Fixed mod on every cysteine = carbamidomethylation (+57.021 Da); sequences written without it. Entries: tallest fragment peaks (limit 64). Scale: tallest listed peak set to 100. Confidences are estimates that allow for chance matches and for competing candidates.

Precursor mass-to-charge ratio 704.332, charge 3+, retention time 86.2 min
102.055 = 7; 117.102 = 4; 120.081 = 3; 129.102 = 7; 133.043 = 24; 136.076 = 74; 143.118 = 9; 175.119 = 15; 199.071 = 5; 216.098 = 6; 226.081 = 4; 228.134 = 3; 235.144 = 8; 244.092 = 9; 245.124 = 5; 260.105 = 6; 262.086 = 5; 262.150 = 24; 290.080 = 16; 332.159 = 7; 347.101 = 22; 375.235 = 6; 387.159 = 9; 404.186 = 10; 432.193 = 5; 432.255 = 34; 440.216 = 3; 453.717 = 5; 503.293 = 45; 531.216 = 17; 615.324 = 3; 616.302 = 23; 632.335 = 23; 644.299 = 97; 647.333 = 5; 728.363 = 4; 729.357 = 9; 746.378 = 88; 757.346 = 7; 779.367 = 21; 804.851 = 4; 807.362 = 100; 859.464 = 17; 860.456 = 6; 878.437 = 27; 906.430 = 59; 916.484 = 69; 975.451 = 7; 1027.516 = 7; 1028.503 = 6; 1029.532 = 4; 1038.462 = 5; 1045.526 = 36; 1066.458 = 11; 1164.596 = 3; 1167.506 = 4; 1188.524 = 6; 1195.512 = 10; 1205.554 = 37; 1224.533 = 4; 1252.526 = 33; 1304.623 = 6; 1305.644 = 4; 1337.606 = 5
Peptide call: RDDSGIYVCEGINEAGISR - 99%
Mods: only the fixed ones; Elemental formula: C86H139N27O33S; Backbone bonds with an ion: 15 of 18; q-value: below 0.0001; Protein's organism: Mus musculus; Observed mass: 2109.974 Da; Order taken from the database: R1-D3, S4-G5
Assigned peaks: 175.119: y1, 262.150: y2, 375.235: y3, 432.255: y4, 503.293: y5, 632.335: y6, 746.378: y7, 859.464: y8, 916.484: y9, 1045.526: y10, 1205.554: y11, 1304.623: y12, 387.159: b3, 531.216: b5, 644.299: b6, 807.362: b7, 404.186: b7^2, 906.430: b8, 453.717: b8^2, 1066.458: b9, 1195.512: b10, 1252.526: b11, 804.851: b14^2, 245.124: y2-NH3, 728.363: y7-H2O, 729.357: y7-NH3, 1027.516: y10-H2O, 1028.503: y10-NH3, 1188.524: y11-NH3, 616.302: a6, 779.367: a7, 878.437: a8, 1038.462: a9, 1167.506: a10, 1224.533: a11, 216.098: internal NE-CO, 226.081: internal NE-H2O, 228.134: internal IN, 244.092: internal NE, 260.105: internal VC, 262.086: internal CE-CO, 290.080: internal CE, 347.101: internal CEG, 102.055: immonium E, 133.043: immonium C(cam), 136.076: immonium Y

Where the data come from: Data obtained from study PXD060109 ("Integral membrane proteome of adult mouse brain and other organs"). The origin of the sample is Mus musculus. Sample details: genotype: wild type; material: spleen; extract: integral membrane fraction (carbonate-extracted); time: adult. The enzyme used for digestion was trypsin.